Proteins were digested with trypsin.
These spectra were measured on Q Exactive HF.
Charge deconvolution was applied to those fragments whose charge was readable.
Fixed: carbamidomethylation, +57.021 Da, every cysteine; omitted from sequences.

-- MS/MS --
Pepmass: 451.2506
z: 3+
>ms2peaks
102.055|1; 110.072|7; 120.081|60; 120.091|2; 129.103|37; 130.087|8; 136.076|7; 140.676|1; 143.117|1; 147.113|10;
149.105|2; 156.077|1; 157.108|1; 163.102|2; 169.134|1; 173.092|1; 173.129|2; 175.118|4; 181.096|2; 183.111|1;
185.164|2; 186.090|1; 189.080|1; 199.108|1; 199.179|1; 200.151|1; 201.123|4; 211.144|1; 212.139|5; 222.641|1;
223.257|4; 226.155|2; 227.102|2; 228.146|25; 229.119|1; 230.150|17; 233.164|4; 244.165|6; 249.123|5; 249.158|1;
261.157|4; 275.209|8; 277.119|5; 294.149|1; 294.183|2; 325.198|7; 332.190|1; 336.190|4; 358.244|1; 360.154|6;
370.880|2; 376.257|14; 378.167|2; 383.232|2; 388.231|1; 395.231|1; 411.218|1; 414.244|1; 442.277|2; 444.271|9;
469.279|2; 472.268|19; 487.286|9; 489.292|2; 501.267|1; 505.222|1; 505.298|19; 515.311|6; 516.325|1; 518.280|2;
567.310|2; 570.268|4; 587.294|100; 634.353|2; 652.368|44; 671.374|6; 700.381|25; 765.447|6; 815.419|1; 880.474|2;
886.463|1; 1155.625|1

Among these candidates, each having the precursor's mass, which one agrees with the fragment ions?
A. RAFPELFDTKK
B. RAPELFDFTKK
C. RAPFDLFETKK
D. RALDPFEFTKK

The answer is C. Looking at matched b and y ions, we get 6 for A, 6 for B, 15 for C and 6 for D.

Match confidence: almost certain, 99%
Peaks accounted for:
ion	m/z
b5	587.29
F immonium	120.08
y5	652.37
y1-H2O	129.10
b2	228.15
b6	700.38
b4	472.27
y4	505.30
internal TK	230.15
y3	376.26
y1	147.11
y4-H2O	487.29
a4	444.27
y2	275.21
y1-NH3	130.09
b3	325.20
y6	765.45
internal PFD	360.15
internal TK-H2O	212.14
internal FE-CO	249.12
internal FE	277.12
internal DL-CO	201.12
b5-NH3	570.27
y7	880.47
y6^2+	383.23
b3^2+	163.10
y5-H2O	634.35
internal FET	378.17
b5^2+	294.15
E immonium	102.06
a2	200.15
y3-H2O	358.24
internal DL	229.12